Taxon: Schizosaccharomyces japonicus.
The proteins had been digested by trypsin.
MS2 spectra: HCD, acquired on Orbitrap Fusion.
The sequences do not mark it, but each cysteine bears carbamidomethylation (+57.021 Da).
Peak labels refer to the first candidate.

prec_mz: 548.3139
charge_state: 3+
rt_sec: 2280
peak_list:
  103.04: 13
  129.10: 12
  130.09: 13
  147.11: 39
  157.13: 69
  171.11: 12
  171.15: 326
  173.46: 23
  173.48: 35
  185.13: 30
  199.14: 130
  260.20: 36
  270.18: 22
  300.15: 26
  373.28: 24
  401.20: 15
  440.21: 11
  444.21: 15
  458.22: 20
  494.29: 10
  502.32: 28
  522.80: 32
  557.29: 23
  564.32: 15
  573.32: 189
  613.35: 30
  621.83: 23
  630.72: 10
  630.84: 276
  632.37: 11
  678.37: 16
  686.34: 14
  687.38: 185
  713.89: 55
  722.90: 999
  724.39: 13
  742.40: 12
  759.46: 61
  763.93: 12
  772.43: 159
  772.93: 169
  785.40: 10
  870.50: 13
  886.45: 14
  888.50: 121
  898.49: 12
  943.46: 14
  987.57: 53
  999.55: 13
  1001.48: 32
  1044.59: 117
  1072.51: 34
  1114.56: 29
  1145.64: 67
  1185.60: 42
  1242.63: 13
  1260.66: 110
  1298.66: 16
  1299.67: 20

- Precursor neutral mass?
  M = (m/z − 1.00728) × 3 = 1641.920 Da.

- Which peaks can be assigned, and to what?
  147.11 -> y(1), 260.20 -> y(2), 373.28 -> y(3), 502.32 -> y(4), 759.46 -> y(6), 888.50 -> y(7), 987.57 -> y(8), 494.29 -> y(8)++, 1044.59 -> y(9), 522.80 -> y(9)++, 1145.64 -> y(10), 573.32 -> y(10)++, 1260.66 -> y(11), 630.84 -> y(11)++, 687.38 -> y(12)++, 722.90 -> y(13)++, 772.43 -> y(14)++, 199.14 -> b(2), 270.18 -> b(3), 129.10 -> y(1)-H2O, 130.09 -> y(1)-NH3, 613.35 -> y(5)-H2O, 870.50 -> y(7)-H2O, 564.32 -> y(10)-H2O++, 621.83 -> y(11)-H2O++, 678.37 -> y(12)-H2O++, 713.89 -> y(13)-H2O++, 171.15 -> a(2), 157.13 -> int. AI-CO, 171.11 -> int. VA, 185.13 -> int. AI, 300.15 -> int. AID, 401.20 -> int. AIDT, 772.93 -> y(14)++ iso1

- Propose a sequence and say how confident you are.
  1. VVAIDTGVEKEELLK [confident]

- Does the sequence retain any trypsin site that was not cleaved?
  1 missed: after K10.

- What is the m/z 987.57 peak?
  The identity of the m/z 987.57 peak is y(8): the last 8 residues (VEKEELLK), charge 1+.

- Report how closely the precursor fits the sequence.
  The deviation from the calculated m/z of 548.3136 is +0.6 ppm.

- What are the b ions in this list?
  b2 and b3.